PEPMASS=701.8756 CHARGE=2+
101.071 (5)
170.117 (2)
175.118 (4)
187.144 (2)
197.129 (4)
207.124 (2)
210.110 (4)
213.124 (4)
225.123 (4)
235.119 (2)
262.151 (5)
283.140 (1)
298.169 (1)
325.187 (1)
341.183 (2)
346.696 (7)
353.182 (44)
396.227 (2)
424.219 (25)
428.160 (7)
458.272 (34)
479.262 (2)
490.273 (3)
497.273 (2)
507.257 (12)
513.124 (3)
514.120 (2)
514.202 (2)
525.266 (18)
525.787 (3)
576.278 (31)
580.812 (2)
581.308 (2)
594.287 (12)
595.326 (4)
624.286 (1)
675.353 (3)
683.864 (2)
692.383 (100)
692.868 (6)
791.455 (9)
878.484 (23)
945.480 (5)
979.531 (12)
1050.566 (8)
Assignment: [-17.0265]-QLQATSVPHPVSR (secure)
Formula: C61H99N19O19; Monoisotopic mass: 1401.7365 Da; Mass error: +0.1 ppm; Share of listed intensity explained: 85%; Species: Homo sapiens; Residues whose order the peaks leave open: Q1-L2, P10-V11
Ion assignments: 101.071 (immonium Q), 175.118 (y1), 197.129 (a2), 207.124 (int(PH-CO)), 225.123 (b2), 235.119 (int(PH)), 262.151 (y2), 325.187 (a3), 346.696 (y6^2), 353.182 (b3), 396.227 (y7^2), 424.219 (b4), 458.272 (y4), 490.273 (y9^2), 497.273 (a5), 507.257 (b5-H2O), 525.266 (b5), 525.787 (y10^2), 580.812 (y11-H2O^2), 581.308 (y11-NH3^2), 594.287 (b6-H2O), 595.326 (y5), 675.353 (y6-NH3), 692.383 (y6), 692.868 (precursor-H2O^2), 791.455 (y7), 878.484 (y8), 945.480 (b9), 979.531 (y9), 1050.566 (y10)

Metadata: Organism: Homo sapiens. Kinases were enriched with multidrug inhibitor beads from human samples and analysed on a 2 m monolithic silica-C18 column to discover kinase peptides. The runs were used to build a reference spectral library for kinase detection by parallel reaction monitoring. Recorded for this sample: extract: multidrug inhibitor bead kinase enrichment; method: 2 m monolithic silica-C18 column, Q Exactive. Proteolysis was carried out with trypsin. Fragmentation by HCD.